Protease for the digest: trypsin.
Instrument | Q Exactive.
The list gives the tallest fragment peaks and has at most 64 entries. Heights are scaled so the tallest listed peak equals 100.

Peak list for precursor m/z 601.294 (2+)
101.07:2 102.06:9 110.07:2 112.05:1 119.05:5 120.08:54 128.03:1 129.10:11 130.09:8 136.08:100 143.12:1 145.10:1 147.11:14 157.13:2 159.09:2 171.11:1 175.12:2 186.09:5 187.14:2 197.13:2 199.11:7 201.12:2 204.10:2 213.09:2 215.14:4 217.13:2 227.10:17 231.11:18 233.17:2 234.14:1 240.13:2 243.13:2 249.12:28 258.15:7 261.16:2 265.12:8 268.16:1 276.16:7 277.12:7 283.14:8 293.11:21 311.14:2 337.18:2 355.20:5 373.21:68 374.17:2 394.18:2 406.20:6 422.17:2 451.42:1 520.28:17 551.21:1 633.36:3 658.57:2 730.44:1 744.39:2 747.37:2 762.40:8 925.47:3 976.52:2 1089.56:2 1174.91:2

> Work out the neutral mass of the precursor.
From (m/z − 1.00728) × 2 we get 1200.573 Da.

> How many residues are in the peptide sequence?
Residues: 9.

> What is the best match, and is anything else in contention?
1. EFYELFPEK (0.99)

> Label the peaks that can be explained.
m/z 102.06: a1
m/z 120.08: Imm-F
m/z 129.10: y1-H2O
m/z 130.09: y1-NH3
m/z 136.08: Imm-Y
m/z 147.11: y1
m/z 199.11: int PE-CO
m/z 215.14: int EL-CO
m/z 227.10: int PE
m/z 233.17: int LF-CO
m/z 243.13: int EL
m/z 249.12: a2
m/z 258.15: y2-H2O
m/z 261.16: int LF
m/z 265.12: int YE-CO
m/z 276.16: y2
m/z 277.12: b2
m/z 283.14: int FY-CO
m/z 293.11: int YE
m/z 311.14: int FY
m/z 355.20: y3-H2O
m/z 373.21: y3
m/z 374.17: int FPE
m/z 406.20: int YEL
m/z 422.17: b3-H2O
m/z 520.28: y4
m/z 551.21: b4-H2O
m/z 633.36: y5
m/z 744.39: y6-H2O
m/z 762.40: y6
m/z 925.47: y7

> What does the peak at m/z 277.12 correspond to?
You are looking at b2 at m/z 277.12, which corresponds to the first 2 residues (EF), charge 1+.